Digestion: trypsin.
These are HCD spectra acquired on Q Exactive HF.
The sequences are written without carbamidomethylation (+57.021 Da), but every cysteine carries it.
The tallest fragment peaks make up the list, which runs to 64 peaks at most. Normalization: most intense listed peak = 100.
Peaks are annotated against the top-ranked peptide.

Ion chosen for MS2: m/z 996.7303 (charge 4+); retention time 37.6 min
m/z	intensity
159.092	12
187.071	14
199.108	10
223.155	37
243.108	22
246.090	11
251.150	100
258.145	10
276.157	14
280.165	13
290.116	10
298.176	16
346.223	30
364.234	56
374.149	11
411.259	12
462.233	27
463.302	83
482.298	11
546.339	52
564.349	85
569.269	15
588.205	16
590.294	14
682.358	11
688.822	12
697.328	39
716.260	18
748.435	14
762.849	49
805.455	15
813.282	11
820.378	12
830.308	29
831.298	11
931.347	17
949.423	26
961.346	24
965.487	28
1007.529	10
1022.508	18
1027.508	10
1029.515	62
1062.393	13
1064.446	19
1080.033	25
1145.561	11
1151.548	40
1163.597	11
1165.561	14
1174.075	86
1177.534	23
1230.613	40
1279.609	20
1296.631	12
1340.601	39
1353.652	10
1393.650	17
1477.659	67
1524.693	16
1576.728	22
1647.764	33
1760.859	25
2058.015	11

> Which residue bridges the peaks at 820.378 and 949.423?
Subtraction gives 129.045, which matches the residue mass of glutamate (E) (129.043).

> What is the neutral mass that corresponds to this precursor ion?
Mass (neutral) 3982.892 Da, computed as (m/z − 1.00728) × 4.

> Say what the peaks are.
159.092 is W immonium, 187.071 is internal-GE, 199.108 is internal-TP, 223.155 is a2, 243.108 is internal-QN, 246.090 is internal-NM, 251.150 is b2, 258.145 is y2-H2O, 276.157 is y2, 280.165 is internal-VTP-H2O, 290.116 is internal-GMT, 298.176 is internal-VTP, 346.223 is b3-H2O, 364.234 is b3, 374.149 is internal-QNM, 411.259 is internal-IVTP, 462.233 is y3, 463.302 is b4, 482.298 is internal-PTVIA, 546.339 is b5-H2O, 564.349 is b5, 588.205 is internal-PSGCGE, 590.294 is y4, 688.822 is b13-NH3++, 697.328 is b13++, 748.435 is b7, 762.849 is b14++, 805.455 is b8, 820.378 is y6, 949.423 is y7, 965.487 is b9, 1022.508 is b10, 1029.515 is y17++, 1064.446 is y8, 1080.033 is y18++, 1145.561 is y19++, 1151.548 is b11, 1165.561 is y20-NH3++, 1174.075 is y20++, 1177.534 is y9, 1230.613 is y21++, 1279.609 is b12, 1340.601 is y10, 1393.650 is b13, 1477.659 is y11, 1524.693 is b14, 1576.728 is y12, 1647.764 is y13, 1760.859 is y14, 2058.015 is y17

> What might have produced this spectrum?
HLIVTPSGCGEQNMIGMTPTVIAVHYLDETEQWEK
Assignment confidence: 0.99
Could also be: none

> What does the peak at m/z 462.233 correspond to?
The m/z 462.233 peak is y3, meaning the last 3 residues (WEK), charge 1+.

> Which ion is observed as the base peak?
m/z 251.150 = b2; the first 2 residues (HL), charge 1+.